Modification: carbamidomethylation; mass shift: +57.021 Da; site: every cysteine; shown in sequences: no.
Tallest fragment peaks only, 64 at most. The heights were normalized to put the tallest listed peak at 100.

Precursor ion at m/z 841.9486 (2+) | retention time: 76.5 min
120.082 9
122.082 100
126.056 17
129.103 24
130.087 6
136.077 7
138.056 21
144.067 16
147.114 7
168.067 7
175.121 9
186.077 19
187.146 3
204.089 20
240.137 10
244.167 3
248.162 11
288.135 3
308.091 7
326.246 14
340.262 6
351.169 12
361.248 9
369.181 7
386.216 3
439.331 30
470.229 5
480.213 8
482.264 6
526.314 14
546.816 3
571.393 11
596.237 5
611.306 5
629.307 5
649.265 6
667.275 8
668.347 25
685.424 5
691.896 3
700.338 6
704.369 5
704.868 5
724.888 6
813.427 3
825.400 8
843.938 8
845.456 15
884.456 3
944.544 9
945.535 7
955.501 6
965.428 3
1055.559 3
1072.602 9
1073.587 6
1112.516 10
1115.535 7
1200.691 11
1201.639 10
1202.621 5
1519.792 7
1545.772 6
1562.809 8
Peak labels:
m/z 147.114: y1
m/z 248.162: y2
m/z 361.248: y3
m/z 571.393: y5
m/z 685.424: y6
m/z 845.456: y7
m/z 944.544: y8
m/z 1072.602: y9
m/z 1201.639: y10
m/z 240.137: b2
m/z 369.181: b3
m/z 482.264: b4
m/z 611.306: b5
m/z 1112.516: b9
m/z 129.103: y1-H2O
m/z 130.087: y1-NH3
m/z 1055.559: y9-NH3
m/z 351.169: b3-H2O
Potential peptides:
* (-17.03)-QKELEQVCNPIITK	99%
PTMs: cyclisation to pyroglutamate on the N-terminus; Elemental formula: C73H123N19O24S; Calculated mass: 1681.8709 Da; Error: +7.0 ppm; Share of listed intensity explained: 26%; From protein: Heat shock 70 kDa protein cognate 4 (8027107, B7PAR6); Protein positions: 596-609; Order not fixed by the main ion series: Q1-K2, P10-I11

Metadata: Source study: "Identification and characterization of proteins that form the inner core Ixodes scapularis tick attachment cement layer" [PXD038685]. The study's record names Ixodes scapularis and Oryctolagus cuniculus. Peptides were produced with trypsin as the protease. Acquisition was done on Q Exactive HF.